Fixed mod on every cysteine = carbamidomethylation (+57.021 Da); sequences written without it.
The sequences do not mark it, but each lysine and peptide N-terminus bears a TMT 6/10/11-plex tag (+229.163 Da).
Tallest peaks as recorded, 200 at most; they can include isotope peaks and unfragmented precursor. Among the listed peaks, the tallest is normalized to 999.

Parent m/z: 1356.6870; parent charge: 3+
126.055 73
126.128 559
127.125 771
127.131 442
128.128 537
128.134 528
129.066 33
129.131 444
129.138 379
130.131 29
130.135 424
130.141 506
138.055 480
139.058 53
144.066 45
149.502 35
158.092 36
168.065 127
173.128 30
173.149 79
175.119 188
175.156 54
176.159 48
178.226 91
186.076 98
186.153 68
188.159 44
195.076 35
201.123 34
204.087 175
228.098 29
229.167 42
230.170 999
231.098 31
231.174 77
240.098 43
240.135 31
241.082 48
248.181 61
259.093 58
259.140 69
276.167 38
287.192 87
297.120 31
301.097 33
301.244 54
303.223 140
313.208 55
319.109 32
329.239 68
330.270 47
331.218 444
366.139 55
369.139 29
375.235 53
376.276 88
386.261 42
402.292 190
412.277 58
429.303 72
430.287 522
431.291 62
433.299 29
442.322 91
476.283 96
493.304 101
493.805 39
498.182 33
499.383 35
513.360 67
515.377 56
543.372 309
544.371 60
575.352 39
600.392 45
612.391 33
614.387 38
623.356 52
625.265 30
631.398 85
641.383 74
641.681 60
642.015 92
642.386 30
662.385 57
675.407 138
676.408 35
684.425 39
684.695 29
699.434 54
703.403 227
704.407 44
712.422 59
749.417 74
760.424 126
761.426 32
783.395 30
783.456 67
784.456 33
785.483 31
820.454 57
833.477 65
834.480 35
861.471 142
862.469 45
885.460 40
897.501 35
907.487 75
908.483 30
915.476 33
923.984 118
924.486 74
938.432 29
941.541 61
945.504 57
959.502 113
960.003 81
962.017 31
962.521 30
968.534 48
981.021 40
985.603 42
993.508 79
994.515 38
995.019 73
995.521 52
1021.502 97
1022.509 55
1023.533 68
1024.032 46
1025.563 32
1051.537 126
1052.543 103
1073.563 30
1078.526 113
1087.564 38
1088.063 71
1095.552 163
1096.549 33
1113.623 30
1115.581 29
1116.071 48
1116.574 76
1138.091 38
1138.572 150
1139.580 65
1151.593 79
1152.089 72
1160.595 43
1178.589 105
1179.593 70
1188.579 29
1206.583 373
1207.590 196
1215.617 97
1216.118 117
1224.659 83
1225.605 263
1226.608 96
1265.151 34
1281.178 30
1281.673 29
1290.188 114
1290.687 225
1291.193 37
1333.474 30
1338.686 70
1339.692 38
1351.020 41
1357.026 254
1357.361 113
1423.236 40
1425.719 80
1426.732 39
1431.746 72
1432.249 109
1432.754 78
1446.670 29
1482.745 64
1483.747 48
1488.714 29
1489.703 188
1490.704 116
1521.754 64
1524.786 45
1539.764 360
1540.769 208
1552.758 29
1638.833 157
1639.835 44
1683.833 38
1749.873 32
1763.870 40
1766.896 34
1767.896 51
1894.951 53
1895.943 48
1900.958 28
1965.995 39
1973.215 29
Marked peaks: tag reporter at 126.128, tag reporter at 127.125, tag reporter at 127.131, tag reporter at 128.128, tag reporter at 128.134, internal-AG at 129.066, tag reporter at 129.131, tag reporter at 129.138, tag reporter at 130.131, tag reporter at 130.135, tag reporter at 130.141, y(1)-NH3+ at 158.092, internal-SI-CO at 173.128, y(1)+ at 175.119, internal-SI at 201.123, cleaved tag at 230.170, cleaved tag isotope at 231.174, y(2)-NH3+ at 259.140, y(2)+ at 276.167, internal-CGT-H2O at 301.097, a(1)+ at 303.223, internal-CGT at 319.109, b(1)+ at 331.218, y(3)+ at 375.235, a(2)+ at 402.292, b(2)-H2O+ at 412.277, internal-KA at 429.303, b(2)+ at 430.287, b(2)+ isotope at 431.291, y(4)+ at 476.283, a(3)+ at 515.377, b(3)+ at 543.372, b(3)+ isotope at 544.371, y(5)+ at 575.352, internal-PADK at 641.383, internal-PADK isotope at 642.386, y(6)+ at 662.385, a(4)+ at 675.407, a(4)+ isotope at 676.408, b(4)+ at 703.403, b(4)+ isotope at 704.407, internal-PADKA at 712.422, y(7)+ at 749.417, b(5)+ at 760.424, b(5)+ isotope at 761.426, internal-PADKAA at 783.456, internal-PADKAA isotope at 784.456, y(8)+ at 820.454, a(6)+ at 833.477, a(6)+ isotope at 834.480, b(6)+ at 861.471, b(6)+ isotope at 862.469, y(9)+ at 907.487, y(9)+ isotope at 908.483, b(13)-NH3++ at 915.476, b(13)++ at 923.984, b(13)++ isotope at 924.486, b(14)++ at 959.502, b(14)++ isotope at 960.003, a(7)+ at 993.508, a(7)+ isotope at 994.515, b(15)++ at 995.019, b(15)++ isotope at 995.521, b(7)+ at 1021.502, b(7)+ isotope at 1022.509, b(16)++ at 1023.533, b(16)++ isotope at 1024.032, y(11)+ at 1051.537, y(11)+ isotope at 1052.543, b(8)+ at 1078.526, b(18)++ at 1087.564, b(18)++ isotope at 1088.063, b(19)++ at 1116.071, b(19)++ isotope at 1116.574, y(12)+ at 1138.572, y(12)+ isotope at 1139.580, b(20)++ at 1151.593, b(20)++ isotope at 1152.089, a(9)+ at 1178.589, a(9)+ isotope at 1179.593, b(9)-H2O+ at 1188.579, b(9)+ at 1206.583, b(9)+ isotope at 1207.590, b(21)++ at 1215.617, b(21)++ isotope at 1216.118, y(13)+ at 1225.605, y(13)+ isotope at 1226.608, b(22)++ at 1265.151, y(27)-H2O++ at 1281.178, y(27)-H2O++ isotope at 1281.673, y(27)++ at 1290.188, y(27)++ isotope at 1290.687, y(27)++ 2nd isotope at 1291.193, y(14)+ at 1338.686, y(14)+ isotope at 1339.692, precursor-NH3+++ at 1351.020, y(30)-NH3++ at 1423.236, y(15)+ at 1425.719, y(15)+ isotope at 1426.732, y(30)++ at 1431.746, y(30)++ isotope at 1432.249, y(30)++ 2nd isotope at 1432.754, y(16)+ at 1482.745, y(16)+ isotope at 1483.747, b(12)+ at 1489.703, b(12)+ isotope at 1490.704, y(17)-H2O+ at 1521.754, y(17)+ at 1539.764, y(17)+ isotope at 1540.769, y(18)+ at 1638.833, y(18)+ isotope at 1639.835, y(19)-NH3+ at 1749.873, y(19)+ at 1766.896, y(19)+ isotope at 1767.896, y(21)+ at 1894.951, y(21)+ isotope at 1895.943, b(14)-NH3+ at 1900.958, y(22)+ at 1965.995
Leading candidate: TVLCGTCGQPADKAAGGAGAQVGGSISSGSSASSVTVTR - confident
PTMs: only the fixed ones; Chemical formula: C160[13C]8H285N49[15N]2O61S2; Monoisotopic mass: 4067.0418 Da; Precursor mass error: -0.6 ppm; Cleavages seen: 35 of 38; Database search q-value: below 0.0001; Residues whose order the peaks leave open: P10-D12, G29-S30

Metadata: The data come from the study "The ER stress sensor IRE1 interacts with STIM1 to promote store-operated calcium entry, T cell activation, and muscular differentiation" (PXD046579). organism=Mus musculus. Sample conditions: strain: mouse embryonic fibroblasts; material: cells; medium: 25 mM glucose medium; extract: Fe-NTA phosphopeptide enrichment; mixed genotypes: IRE1 knockout and IRE1 knockout with IRE1-HA re-expression. Protease: trypsin. Instrument = Orbitrap Fusion Lumos; fragmentation = HCD.